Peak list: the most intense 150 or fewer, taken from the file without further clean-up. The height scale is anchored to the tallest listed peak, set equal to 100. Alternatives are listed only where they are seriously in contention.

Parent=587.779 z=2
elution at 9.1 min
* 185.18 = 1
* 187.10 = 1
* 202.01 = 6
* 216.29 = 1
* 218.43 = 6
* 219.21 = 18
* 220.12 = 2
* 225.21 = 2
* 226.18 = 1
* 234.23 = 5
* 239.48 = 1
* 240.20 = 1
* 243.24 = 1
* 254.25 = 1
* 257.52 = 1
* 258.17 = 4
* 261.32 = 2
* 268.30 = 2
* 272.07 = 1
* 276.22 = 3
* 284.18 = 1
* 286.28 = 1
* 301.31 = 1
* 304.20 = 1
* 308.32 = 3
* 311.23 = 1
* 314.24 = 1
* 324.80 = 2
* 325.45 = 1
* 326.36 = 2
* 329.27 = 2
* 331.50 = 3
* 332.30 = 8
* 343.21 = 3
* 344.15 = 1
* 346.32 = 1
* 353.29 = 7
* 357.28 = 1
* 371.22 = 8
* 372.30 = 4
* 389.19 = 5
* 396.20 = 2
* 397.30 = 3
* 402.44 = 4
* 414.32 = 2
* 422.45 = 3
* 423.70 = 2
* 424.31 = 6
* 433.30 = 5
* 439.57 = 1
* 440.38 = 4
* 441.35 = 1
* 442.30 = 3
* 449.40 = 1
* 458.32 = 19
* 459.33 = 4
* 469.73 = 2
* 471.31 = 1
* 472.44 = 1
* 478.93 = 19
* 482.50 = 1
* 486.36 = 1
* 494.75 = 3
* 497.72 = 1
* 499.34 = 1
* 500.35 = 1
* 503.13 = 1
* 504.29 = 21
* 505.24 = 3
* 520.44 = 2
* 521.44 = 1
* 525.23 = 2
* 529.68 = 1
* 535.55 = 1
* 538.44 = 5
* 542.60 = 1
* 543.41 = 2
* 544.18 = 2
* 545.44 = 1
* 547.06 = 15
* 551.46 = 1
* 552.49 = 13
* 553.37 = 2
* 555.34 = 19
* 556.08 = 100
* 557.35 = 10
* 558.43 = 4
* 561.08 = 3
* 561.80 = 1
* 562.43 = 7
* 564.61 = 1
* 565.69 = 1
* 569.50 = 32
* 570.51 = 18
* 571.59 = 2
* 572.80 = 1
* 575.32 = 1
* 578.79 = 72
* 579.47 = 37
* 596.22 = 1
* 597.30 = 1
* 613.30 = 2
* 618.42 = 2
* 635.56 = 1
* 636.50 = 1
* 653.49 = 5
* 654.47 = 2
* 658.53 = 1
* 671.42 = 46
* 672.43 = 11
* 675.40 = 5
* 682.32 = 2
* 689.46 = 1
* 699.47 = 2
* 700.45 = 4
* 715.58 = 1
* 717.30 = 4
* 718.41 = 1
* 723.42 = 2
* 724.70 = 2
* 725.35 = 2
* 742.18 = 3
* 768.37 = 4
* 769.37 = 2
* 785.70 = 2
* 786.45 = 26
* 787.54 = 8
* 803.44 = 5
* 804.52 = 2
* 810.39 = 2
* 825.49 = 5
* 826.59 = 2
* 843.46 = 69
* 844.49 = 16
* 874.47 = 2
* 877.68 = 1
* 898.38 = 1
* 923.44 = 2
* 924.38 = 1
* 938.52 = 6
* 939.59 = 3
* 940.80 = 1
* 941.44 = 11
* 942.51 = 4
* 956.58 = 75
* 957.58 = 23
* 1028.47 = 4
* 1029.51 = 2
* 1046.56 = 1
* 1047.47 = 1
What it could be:
- AM(+15.99)IGN(+0.98)NVSHSK	fairly confident
Modifications: oxidation on M2 and deamidation on N5
Monoisotopic mass: 1173.5448 Da
Explained intensity: 55%
Backbone bonds with an ion: 9 of 10
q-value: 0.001
Protein: Large ribosomal subunit protein bL28 (rpmB, Q8A999)
Protein positions: 12-22
Neutral mass: 1173.543 Da
Fragment assignments: y(2) = 234.23 | y(4) = 458.32 | y(5) = 557.35 | y(6) = 671.42 | y(7) = 786.45 | y(8) = 843.46 | y(9) = 956.58 | y(9)^2 = 478.93 | y(10)^2 = 552.49 | b(2) = 219.21 | b(3) = 332.30 | b(4) = 389.19 | b(5) = 504.29 | b(6) = 618.42 | b(7) = 717.30 | b(9) = 941.44 | b(10) = 1028.47 | y(3)-18 = 353.29 | y(4)-18 = 440.38 | y(6)-18 = 653.49 | y(7)-18 = 768.37 | y(8)-18 = 825.49 | y(9)-18 = 938.52 | b(7)-17 = 700.45 | parent-18^2 = 578.79 | y(4)-18 isotope = 441.35 | y(4) isotope = 459.33 | b(5) isotope = 505.24 | y(5) isotope = 558.43 | y(6)-18 isotope = 654.47 | y(6) isotope = 672.43 | b(7) isotope = 718.41 | y(7)-18 isotope = 769.37 | y(8)-18 isotope = 826.59 | y(8) isotope = 844.49 | b(9) isotope = 942.51 | y(9) isotope = 957.58 | b(10) isotope = 1029.51

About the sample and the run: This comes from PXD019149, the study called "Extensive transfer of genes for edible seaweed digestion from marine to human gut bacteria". The material is from Bacteroides thetaiotaomicron. Experimental condition: strain: 3731. For digestion, trypsin was used. Spectra were recorded on LTQ Orbitrap Classic using CID fragmentation. Expect fragment mass errors of up to 0.5 m/z.